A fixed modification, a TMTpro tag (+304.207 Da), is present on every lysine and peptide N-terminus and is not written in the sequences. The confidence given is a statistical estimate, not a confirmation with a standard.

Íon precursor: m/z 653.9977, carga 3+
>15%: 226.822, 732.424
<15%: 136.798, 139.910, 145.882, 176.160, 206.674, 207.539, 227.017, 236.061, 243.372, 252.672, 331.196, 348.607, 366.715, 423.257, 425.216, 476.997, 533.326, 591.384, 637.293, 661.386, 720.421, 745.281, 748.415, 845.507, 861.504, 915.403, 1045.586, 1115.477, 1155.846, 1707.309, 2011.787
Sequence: LDQALAEMFPDYSR
Posterior probability: 0.99
Modified residues: only the fixed ones | Elemental formula: C81[13C]7H135N19[15N]2O27S | Theoretical neutral mass: 1958.9733 Da | Share of listed intensity explained: 29% | Bond coverage: 7 of 13 | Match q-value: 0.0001 | Precursor neutral mass: 1958.971 Da
Fragment ions: 732.424 [b4], 661.386 [b3], 533.326 [b2], 637.293 [y5], 425.216 [y3], 915.403 [y7], 1115.477 [y9], 845.507 [b5], 1045.586 [b7]

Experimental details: The enzyme used for digestion was trypsin. Instrument: Orbitrap Fusion Lumos.